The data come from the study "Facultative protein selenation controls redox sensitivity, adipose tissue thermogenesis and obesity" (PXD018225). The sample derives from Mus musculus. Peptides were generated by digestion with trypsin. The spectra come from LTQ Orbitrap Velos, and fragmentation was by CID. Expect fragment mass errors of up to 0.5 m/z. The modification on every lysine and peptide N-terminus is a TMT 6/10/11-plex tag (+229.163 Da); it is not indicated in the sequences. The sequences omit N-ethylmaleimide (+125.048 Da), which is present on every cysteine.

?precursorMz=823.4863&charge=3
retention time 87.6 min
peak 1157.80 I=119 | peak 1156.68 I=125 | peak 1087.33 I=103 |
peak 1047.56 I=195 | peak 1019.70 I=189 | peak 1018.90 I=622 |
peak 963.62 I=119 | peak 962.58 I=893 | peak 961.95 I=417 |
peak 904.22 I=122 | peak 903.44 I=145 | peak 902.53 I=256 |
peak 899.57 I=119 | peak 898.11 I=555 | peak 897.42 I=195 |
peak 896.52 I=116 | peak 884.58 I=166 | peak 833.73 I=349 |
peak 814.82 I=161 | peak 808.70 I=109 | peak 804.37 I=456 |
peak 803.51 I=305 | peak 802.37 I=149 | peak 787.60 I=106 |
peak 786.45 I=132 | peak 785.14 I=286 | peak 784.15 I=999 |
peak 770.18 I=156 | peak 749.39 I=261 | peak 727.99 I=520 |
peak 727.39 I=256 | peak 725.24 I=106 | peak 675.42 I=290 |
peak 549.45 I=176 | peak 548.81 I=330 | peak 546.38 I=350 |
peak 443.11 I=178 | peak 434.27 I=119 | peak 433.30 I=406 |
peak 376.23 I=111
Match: KLLAPDCEIVQELGK
Estimated confidence: 0.99
Also possible: none
Modified residues: only the fixed ones | Theoretical neutral mass: 2467.4329 Da | Matched intensity: 54% | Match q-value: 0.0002 | From protein: Exosome complex component RRP40 (Exosc3, Q7TQK4) | Position in protein: 208-222 | Species: Mus musculus | Stretches of unproven order: K1-A4, P5-D6, C7-E8
Peaks accounted for:
376.23	y1
433.30	y2
546.38	y3
675.42	y4
803.51	y5
902.53	y6
443.11	b4^2
548.81	b6^2
727.39	b8^2
784.15	b9^2
833.73	b10^2
897.42	b11^2
961.95	b12^2
1018.90	b13^2
1047.56	b14^2
786.45	y5-NH3
884.58	b4 or y6-H2O
434.27	y2 M+1
903.44	y6 M+1